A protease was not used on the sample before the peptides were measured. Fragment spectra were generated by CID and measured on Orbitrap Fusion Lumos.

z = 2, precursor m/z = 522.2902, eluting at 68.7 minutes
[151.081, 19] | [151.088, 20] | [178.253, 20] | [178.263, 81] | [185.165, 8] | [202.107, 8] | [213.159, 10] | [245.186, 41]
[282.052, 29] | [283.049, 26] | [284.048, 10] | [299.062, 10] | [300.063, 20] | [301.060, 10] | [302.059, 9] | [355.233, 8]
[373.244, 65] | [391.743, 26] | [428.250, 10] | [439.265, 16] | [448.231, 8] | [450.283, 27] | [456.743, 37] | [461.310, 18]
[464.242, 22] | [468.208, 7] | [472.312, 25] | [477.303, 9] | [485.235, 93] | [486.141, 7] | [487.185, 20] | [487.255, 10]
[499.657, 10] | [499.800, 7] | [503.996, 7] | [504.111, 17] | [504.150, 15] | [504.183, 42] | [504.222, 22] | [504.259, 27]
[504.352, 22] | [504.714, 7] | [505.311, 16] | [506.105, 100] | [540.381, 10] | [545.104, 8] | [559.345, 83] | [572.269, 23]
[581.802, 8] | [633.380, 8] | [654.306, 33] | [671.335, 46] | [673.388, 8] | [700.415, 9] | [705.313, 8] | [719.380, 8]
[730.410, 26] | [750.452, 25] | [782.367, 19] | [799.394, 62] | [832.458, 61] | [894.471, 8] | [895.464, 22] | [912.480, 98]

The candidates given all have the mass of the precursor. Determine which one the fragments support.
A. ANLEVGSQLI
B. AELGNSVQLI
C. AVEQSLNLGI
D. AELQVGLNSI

AELGNSVQLI, option B.

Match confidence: very strong, 99%
Ion assignments:
mz,ion
912.480,b9
485.235,b5
559.345,y5
373.244,y3
799.394,b8
671.335,b7
245.186,y2
654.306,b7-NH3
730.410,y7
472.312,y4
572.269,b6
782.367,b8-NH3
428.250,internal SVQL
673.388,y6
355.233,y3-H2O
894.471,b9-H2O
468.208,b5-NH3